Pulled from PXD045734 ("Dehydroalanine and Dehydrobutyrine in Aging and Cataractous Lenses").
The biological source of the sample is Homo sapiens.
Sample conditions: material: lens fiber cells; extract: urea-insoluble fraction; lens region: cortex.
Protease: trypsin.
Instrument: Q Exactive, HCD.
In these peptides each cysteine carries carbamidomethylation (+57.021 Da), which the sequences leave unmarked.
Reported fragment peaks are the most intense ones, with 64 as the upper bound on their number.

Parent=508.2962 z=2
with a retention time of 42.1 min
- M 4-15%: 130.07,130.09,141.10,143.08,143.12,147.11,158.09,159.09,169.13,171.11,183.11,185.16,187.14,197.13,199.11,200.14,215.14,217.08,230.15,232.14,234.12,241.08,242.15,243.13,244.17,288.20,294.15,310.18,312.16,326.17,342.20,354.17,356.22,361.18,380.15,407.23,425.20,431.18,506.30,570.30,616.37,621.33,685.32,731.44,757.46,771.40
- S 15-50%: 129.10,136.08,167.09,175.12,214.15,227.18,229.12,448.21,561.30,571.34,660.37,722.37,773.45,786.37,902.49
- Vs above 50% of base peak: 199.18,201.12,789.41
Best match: LLEVLSGER
Confidence: 0.99
Modified residues: none
Molecular formula: C44H78N12O15
Precursor mass error: +6.8 ppm
Precursor neutral mass: 1014.578 Da
Order not shown by the fragments: G7-E8
Annotation: 158.09 -> y1-NH3+; 175.12 -> y1+; 183.11 -> internal LS-H2O; 199.18 -> a2+; 201.12 -> internal LS; 215.14 -> internal LE-CO; 227.18 -> b2+; 229.12 -> internal EV; 243.13 -> internal LE; 342.20 -> internal LEV; 356.22 -> b3+; 361.18 -> y3+; 431.18 -> y4-NH3+; 448.21 -> y4+; 561.30 -> y5+; 660.37 -> y6+; 771.40 -> y7-H2O+; 789.41 -> y7+; 902.49 -> y8+